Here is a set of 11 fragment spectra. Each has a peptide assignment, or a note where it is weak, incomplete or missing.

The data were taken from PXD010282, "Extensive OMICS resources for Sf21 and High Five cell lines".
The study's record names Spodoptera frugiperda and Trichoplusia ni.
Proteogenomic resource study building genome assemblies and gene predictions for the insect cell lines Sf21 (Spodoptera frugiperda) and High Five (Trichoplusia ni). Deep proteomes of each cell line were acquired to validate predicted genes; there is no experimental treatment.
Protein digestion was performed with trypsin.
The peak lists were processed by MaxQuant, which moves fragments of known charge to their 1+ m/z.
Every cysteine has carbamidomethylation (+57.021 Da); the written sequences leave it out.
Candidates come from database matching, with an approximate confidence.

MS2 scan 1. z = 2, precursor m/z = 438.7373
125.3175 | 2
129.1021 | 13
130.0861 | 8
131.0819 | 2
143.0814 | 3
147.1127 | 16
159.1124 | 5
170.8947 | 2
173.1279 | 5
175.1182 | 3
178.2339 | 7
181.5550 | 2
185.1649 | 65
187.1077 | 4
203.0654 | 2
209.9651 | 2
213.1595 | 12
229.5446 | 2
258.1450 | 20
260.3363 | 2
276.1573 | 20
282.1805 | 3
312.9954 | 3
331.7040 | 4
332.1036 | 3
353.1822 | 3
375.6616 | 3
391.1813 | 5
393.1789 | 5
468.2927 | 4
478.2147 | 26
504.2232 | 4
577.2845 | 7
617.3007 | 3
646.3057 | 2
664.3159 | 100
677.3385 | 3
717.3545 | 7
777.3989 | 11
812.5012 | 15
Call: VISVSDEK
Match confidence: 99%
Theoretical neutral mass: 875.4600 Da
Protein match: 5'-3' exoribonuclease 1 (LOC113502334, A0A7E5WHN5)
Position in protein: 731-738
Matched peaks: {"y1-H2O": 129.1021, "y1-NH3": 130.0861, "y1": 147.1127, "int(SV-CO)": 159.1124, "a2": 185.1649, "int(SV)": 187.1077, "int(SD)": 203.0654, "b2": 213.1595, "y2-H2O": 258.1450, "y2": 276.1573, "b3-H2O": 282.1805, "y3": 391.1813, "y4": 478.2147, "y5": 577.2845, "y6-H2O": 646.3057, "y6": 664.3159, "y7": 777.3989}

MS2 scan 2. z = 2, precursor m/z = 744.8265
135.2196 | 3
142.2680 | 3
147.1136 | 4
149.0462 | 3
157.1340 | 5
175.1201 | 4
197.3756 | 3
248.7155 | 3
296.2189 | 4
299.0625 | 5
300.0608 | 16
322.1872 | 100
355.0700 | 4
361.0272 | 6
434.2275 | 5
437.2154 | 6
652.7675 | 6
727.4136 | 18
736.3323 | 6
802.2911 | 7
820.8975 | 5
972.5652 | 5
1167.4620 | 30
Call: not identified

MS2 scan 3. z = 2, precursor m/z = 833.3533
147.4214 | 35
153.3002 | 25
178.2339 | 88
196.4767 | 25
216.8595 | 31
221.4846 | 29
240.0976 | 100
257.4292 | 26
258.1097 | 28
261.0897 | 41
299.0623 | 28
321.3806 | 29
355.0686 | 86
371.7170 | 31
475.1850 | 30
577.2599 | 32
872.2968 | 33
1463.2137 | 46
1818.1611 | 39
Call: MEVDDSAQNEIDSGR
Match confidence: 50%
Matched peaks: {"b2": 261.0897, "b4": 475.1850}

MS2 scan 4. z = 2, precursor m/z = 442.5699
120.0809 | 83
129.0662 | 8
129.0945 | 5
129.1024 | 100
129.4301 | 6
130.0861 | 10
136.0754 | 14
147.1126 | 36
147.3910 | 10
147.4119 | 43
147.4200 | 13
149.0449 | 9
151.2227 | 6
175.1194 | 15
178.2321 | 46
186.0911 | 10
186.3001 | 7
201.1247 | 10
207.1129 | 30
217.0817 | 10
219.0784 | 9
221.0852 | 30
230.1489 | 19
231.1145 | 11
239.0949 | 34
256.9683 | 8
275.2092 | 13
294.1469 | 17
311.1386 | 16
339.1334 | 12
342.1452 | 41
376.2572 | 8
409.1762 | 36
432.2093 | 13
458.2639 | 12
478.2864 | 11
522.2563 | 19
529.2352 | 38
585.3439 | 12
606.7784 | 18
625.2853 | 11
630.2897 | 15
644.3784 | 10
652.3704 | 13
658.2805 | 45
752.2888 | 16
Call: not identified

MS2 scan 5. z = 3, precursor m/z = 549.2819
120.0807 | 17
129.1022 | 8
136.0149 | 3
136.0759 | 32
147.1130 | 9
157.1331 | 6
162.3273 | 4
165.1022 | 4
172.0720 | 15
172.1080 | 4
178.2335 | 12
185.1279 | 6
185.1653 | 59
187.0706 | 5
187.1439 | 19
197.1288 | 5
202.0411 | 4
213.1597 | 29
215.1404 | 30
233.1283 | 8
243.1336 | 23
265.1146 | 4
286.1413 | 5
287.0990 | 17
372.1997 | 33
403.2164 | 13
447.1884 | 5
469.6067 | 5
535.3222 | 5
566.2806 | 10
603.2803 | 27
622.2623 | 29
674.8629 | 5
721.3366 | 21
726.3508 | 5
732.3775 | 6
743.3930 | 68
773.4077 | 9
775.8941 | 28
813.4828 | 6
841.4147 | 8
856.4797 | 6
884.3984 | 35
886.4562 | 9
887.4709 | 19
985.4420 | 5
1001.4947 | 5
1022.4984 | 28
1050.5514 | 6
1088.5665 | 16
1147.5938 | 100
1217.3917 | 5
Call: VLNGDPYNTHLFQK
Match confidence: 85%
Theoretical neutral mass: 1644.8260 Da
Protein match: Zinc finger protein Xfin-like (LOC113502147, A0A7E5WG01)
Position in protein: 169-182
Matched peaks: {"immonium F": 120.0807, "y1-H2O": 129.1022, "immonium Y": 136.0759, "y1": 147.1130, "a2": 185.1653, "b2": 213.1597, "int(NGD)": 287.0990, "y4": 535.3222, "y7": 887.4709, "y8": 1050.5514, "y9": 1147.5938}

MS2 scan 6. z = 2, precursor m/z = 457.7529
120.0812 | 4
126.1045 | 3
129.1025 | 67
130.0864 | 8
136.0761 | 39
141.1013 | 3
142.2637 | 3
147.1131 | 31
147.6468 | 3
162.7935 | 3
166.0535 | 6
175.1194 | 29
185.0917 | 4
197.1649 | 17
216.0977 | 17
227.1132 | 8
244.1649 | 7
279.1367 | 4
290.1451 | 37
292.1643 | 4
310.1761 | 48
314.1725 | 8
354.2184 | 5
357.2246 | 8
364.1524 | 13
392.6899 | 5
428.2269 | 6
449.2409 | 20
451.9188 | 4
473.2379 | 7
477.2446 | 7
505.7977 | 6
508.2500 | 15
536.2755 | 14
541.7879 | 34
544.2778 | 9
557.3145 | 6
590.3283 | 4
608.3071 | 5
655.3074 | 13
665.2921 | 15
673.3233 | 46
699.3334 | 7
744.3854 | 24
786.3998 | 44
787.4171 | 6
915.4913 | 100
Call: KIEAYYK
Match confidence: 98%
Theoretical neutral mass: 913.4909 Da
Protein match: Alpha-tocopherol transfer protein-like (LOC113493219, A0A7E5VF64)
Position in protein: 91-97
Matched peaks: {"y1-H2O": 129.1025, "y1-NH3": 130.0864, "immonium Y": 136.0761, "y1": 147.1131, "y2-H2O": 292.1643, "y2": 310.1761, "int(IEA)": 314.1725, "int(EAY)": 364.1524, "parent-NH3 2+": 449.2409, "y3": 473.2379, "y4": 544.2778, "y5-H2O": 655.3074, "y5": 673.3233, "y6": 786.3998}

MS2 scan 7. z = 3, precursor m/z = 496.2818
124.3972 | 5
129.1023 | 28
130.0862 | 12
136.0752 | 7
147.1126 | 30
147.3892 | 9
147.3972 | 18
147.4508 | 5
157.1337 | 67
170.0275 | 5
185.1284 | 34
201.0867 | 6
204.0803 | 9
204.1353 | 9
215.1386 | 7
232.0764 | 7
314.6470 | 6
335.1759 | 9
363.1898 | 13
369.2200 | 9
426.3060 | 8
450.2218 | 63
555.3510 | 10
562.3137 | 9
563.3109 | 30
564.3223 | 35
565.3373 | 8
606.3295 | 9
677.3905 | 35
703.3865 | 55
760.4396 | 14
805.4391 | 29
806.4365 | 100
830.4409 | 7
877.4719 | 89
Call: KVVVEQTPTGIMGK
Match confidence: 99%
Theoretical neutral mass: 1485.8225 Da
Matched peaks: {"y1-H2O": 129.1023, "y1-NH3": 130.0862, "y1": 147.1126, "y2": 204.1353, "y3": 335.1759, "b4": 426.3060, "b5": 555.3510, "y6": 606.3295, "y7": 703.3865}

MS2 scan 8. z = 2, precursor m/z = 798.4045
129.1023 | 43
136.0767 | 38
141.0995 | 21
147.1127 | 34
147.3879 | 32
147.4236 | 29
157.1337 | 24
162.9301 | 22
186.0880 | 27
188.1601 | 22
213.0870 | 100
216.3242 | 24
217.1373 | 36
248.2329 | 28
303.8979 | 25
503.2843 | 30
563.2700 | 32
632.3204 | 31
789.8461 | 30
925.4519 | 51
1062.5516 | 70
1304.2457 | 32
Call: no peptide assigned

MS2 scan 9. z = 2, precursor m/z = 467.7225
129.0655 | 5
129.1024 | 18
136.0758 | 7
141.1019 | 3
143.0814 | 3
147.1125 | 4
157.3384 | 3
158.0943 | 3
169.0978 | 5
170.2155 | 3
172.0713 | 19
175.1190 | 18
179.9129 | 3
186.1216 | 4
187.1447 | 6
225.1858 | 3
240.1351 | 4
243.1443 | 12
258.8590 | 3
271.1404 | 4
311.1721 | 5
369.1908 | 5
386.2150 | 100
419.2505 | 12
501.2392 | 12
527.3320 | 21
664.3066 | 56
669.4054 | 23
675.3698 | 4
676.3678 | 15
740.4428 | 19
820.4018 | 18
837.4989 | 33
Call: NGVYDPNR
Match confidence: 95%
Theoretical neutral mass: 933.4304 Da
Matched peaks: {"immonium Y": 136.0758, "y1-NH3": 158.0943, "b2": 172.0713, "y1": 175.1190, "a3": 243.1443, "b3": 271.1404, "y3-NH3": 369.1908, "y3": 386.2150, "y4": 501.2392, "y5": 664.3066, "y7": 820.4018}

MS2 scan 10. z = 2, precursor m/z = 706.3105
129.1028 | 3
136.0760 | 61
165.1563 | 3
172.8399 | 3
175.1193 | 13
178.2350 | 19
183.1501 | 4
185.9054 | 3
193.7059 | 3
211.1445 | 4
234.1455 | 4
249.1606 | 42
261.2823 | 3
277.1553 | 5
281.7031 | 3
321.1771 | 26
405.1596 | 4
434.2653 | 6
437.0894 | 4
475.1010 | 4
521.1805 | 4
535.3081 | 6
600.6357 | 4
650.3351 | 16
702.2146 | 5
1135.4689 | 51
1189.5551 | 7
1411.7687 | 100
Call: no confident match

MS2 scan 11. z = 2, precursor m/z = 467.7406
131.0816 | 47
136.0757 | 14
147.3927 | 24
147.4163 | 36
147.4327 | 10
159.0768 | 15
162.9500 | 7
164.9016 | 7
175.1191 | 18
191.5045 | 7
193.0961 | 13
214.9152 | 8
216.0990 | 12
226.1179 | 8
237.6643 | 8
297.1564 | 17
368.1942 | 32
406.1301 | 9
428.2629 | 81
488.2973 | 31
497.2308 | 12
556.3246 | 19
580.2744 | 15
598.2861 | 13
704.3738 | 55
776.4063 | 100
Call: SAGYQPGVR
Match confidence: 85%
Theoretical neutral mass: 933.4668 Da
Matched peaks: {"a2": 131.0816, "immonium Y": 136.0757, "b2": 159.0768, "y1": 175.1191, "b3": 216.0990, "int(QP)": 226.1179, "y4": 428.2629, "y5": 556.3246, "y7": 776.4063}